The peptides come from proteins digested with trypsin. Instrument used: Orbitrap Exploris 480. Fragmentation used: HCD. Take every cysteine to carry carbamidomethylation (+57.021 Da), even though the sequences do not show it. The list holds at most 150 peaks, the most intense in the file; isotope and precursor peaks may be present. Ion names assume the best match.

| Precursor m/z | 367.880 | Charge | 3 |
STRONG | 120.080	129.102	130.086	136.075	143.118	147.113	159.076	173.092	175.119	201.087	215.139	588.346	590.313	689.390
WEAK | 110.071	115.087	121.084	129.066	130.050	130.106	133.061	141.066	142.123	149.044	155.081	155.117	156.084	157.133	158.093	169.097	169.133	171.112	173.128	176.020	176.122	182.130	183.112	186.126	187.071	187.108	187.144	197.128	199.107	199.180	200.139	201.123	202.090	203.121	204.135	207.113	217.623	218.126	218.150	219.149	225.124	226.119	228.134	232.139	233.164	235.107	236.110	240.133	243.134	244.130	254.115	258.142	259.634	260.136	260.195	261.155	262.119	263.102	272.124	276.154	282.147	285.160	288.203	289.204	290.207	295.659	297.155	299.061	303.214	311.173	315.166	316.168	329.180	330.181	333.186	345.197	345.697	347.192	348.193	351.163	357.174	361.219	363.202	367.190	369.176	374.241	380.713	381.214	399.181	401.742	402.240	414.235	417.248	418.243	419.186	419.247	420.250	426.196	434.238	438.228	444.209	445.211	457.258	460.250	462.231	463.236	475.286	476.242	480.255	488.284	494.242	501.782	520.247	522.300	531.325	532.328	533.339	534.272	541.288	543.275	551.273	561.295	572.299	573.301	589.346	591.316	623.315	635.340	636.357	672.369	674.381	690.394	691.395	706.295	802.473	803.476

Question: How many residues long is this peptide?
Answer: 10 residues in total.

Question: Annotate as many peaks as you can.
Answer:
ion	m/z
y1 +K	147.11
y2 +R	303.21
y3 +D	418.24
y4 +L	531.33
y5 +G	588.35
y6 +T	689.39
y6++	345.20
y7 +L	802.47
y7++	401.74
y9++ +AE	501.78
b2 +VA	171.11
y1-H2O	129.10
y1-NH3	130.09
y6-NH3	672.37
y8-H2O++	457.26
b3-H2O	282.15
a2	143.12
y1-H2O M+1	130.11
y6++ M+1	345.70
y7++ M+1	402.24
y3 M+1	419.25
y5 M+1	589.35
y6 M+1	690.39
y6 M+2	691.40
y7 M+1	803.48

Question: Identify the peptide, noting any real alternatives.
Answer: VAELTGLDRK
Reliability: secure
Probable second peptide in the scan: AKDFEDAVDKAEK (4+, m/z 367.18): b2 200.14, y2 276.15, b3 315.17, y3 347.19, b4 462.23, y4 475.29, y5 590.31